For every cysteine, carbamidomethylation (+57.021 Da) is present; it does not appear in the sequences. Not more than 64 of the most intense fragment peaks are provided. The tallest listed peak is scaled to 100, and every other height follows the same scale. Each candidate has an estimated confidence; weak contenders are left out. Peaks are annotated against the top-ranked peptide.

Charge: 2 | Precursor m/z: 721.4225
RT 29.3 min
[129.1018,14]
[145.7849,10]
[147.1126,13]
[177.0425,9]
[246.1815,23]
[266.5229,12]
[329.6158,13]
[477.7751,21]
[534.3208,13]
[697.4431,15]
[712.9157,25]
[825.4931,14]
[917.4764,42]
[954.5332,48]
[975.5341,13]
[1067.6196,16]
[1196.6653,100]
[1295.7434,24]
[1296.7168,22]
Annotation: 147.1126 is y1 +K, 246.1815 is y2 +V, 697.4431 is b6, 825.4931 is b7 +Q, 954.5332 is b8 +E, 477.7751 is b8++, 1067.6196 is b9 +L, 534.3208 is b9++, 1196.6653 is b10 +E, 1295.7434 is b11 +V, 129.1018 is y1-H2O, 712.9157 is precursor-NH3++
Proposed peptide: RSQLLVQELEVK
Posterior probability: 99%
Other possibilities: none
PTMs: none | Calculated monoisotopic mass: 1440.8300 Da | Bonds covered: 6 of 11 | Protein's organism: Ferrimicrobium acidiphilum | Observed mass: 1440.830 Da

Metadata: Sample: Ferrimicrobium acidiphilum DSM 19497. The sample: strain: DSM 19497; material: cells. The digestion used trypsin. For these measurements the instrument was Orbitrap Fusion and fragmentation was done by HCD.